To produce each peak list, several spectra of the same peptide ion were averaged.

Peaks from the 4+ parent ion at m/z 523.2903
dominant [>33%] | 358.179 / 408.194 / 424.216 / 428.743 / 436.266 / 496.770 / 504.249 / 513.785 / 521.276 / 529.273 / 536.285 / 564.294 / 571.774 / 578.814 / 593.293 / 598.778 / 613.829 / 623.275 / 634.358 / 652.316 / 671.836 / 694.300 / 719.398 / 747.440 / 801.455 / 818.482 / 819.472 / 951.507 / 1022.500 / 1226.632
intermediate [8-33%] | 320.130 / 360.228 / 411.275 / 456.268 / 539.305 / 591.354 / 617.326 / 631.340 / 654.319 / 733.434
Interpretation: IVGHNLLLAHAEAVDLYNK
Certainty: 0.90
Modifications: none
Theoretical neutral mass: 2089.1320 Da
Explained intensity: 31%
Bond coverage: 6 of 18
Residues whose order the peaks leave open: I1-N5, L8-H10, A11-V14, D15-L16, Y17-K19
Peak identities:
424.216 y3
652.316 y5
1022.500 y9
521.276 b5
634.358 b6
747.440 b7
571.774 y10-17^2
504.249 b5-17
617.326 b6-17
408.194 VGHN internal

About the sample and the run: Sampled organism(s): Zea mays. Fragmentation mode: CID.